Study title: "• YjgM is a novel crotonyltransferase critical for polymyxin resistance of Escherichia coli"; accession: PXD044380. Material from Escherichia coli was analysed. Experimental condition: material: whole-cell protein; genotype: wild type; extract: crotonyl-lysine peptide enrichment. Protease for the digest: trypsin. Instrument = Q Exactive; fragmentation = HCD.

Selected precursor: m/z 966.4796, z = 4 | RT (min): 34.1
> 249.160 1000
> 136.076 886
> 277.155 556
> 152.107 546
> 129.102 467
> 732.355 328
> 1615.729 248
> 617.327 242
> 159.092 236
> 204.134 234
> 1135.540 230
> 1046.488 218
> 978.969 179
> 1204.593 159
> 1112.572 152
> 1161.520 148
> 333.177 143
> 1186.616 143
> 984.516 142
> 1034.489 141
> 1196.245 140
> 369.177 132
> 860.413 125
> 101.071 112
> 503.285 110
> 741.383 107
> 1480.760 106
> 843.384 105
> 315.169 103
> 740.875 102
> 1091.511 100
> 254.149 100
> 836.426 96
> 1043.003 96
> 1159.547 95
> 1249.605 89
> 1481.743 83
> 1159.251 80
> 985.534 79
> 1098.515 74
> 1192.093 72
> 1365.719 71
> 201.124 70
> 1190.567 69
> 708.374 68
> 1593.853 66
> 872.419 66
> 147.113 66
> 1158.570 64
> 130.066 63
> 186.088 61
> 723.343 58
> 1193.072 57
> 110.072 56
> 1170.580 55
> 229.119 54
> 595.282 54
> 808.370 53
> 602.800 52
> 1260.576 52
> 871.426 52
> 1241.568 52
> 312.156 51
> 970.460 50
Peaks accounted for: imm. Q = 101.071; imm. H = 110.072; y1-H2O = 129.102; imm. Y = 136.076; y1 = 147.113; imm. W = 159.092; internal QG = 186.088; internal DL-CO = 201.124; y2 = 204.134; internal DL = 229.119; a2 = 249.160; internal GK(cr) = 254.149; b2 = 277.155; internal K(cr)D = 312.156; y3-H2O = 315.169; y3 = 333.177; internal GK(cr)D = 369.177; y5 = 503.285; y6 = 617.327; y7 = 732.355; b13 2+ = 740.875; b13 2+ isotope = 741.383; y14 2+ = 808.370; y8-NH3 = 843.384; y8 = 860.413; b8 = 871.426; y15 2+ = 872.419; y18-NH3 2+ = 970.460; y18 2+ = 978.969; b9 = 984.516; y19-NH3 2+ = 1034.489; y19 2+ = 1043.003; y9 = 1046.488; y20-NH3 2+ = 1098.515; b10 = 1112.572; y21 2+ = 1135.540; y32 3+ = 1158.570; y10 = 1161.520; y22 2+ = 1192.093; y33 3+ = 1196.245; y23 2+ = 1249.605; y11 = 1260.576; b12 = 1365.719; b13 = 1480.760; b14 = 1593.853; y14 = 1615.729
Best candidate: YLLGTEHGIQGK(cr)DLGQQGGVKPEEVDWQDNGLEGK
Match confidence: 0.99
Modified residues: crotonylation on K12; Molecular formula: C169H260N46O58; Theoretical neutral mass: 3861.8810 Da; Precursor error: +2.2 ppm; Share of listed intensity explained: 81%; Backbone bonds with an ion: 22 of 34; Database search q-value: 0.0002; Species: Escherichia coli; Precursor neutral mass: 3861.889 Da; Residues whose order the peaks leave open: Y1-L2, G4-G8, G11-K12, G15-Q16, G18-V20, P22-E24, G31-L32